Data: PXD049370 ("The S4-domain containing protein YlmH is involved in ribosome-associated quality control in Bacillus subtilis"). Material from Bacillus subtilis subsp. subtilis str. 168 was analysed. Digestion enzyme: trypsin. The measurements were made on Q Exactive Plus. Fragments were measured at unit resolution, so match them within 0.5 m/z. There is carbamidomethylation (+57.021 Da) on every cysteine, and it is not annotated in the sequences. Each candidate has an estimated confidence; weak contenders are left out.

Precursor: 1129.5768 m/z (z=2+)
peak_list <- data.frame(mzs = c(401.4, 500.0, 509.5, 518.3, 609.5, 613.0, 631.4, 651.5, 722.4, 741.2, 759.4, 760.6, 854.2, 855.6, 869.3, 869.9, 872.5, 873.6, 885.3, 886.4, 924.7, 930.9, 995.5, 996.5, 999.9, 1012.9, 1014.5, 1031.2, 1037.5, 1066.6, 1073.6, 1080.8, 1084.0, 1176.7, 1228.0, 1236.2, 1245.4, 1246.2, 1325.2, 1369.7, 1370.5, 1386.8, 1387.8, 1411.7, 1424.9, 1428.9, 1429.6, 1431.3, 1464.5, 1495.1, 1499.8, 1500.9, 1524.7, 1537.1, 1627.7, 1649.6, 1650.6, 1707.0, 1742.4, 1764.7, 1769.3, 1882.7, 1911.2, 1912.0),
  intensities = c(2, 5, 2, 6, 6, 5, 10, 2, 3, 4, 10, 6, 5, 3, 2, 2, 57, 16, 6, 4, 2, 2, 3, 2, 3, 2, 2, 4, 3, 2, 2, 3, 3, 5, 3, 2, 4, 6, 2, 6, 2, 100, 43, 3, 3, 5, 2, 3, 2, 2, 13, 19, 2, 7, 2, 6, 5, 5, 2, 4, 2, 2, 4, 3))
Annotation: 609.5 = y6, 722.4 = y7 +L, 885.3 = y8 +Y, 1176.7 = y10 +YQ, 1386.8 = y12 +PL, 1499.8 = y13 +I, 1037.5 = y18++, 518.3 = b5, 631.4 = b6 +L, 759.4 = b7 +Q, 872.5 = b8 +I, 1707.0 = b15, 1911.2 = b17 +GF, 995.5 = y9-H2O, 1369.7 = y12-NH3, 855.6 = b8-NH3, 873.6 = b8 13C, 886.4 = y8 13C, 1370.5 = y12-NH3 13C, 1387.8 = y12 13C
Sequence: (ac)-AAADFLQIPLYQYLGGFNSK
Reliability: fairly high
Modified residues: acetylation on the N-terminus | Chemical formula: C107H156N24O30 | Calculated mass: 2257.1419 Da | Intensity explained: 67% | Protein match: Enolase (eno, P37869) | Protein's organism: Bacillus subtilis | Residues the ladder does not order: A1-A2, A3-F5, P9-L10, Y11-Q12, G16-F17, N18-K20